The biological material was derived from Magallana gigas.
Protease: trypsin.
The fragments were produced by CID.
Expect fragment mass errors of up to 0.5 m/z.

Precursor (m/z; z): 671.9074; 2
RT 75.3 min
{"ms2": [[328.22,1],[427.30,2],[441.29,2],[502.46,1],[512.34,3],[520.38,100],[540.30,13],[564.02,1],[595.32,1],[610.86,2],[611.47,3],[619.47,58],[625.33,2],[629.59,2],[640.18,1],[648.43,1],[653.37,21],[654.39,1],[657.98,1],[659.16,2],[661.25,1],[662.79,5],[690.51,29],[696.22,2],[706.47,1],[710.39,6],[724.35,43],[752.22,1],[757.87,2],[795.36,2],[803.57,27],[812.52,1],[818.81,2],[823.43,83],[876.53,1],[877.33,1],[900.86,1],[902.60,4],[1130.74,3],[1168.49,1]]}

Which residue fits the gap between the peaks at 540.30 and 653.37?
The residue matching the gap of 113.07 is leucine or isoleucine (L/I), residue mass 113.08.

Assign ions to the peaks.
520.38: y4+, 619.47: y5+ +V, 690.51: y6+ +A, 803.57: y7+ +L, 1130.74: y10+ +DLV, 540.30: b5+, 653.37: b6+ +L, 724.35: b7+ +A, 823.43: b8+ +V, 512.34: a5+, 662.79: parent-H2O++, 654.39: b6+ 13C

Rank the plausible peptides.
VIDLVLAVPFTR
Conf.: confident, 99%
Competing matches: none close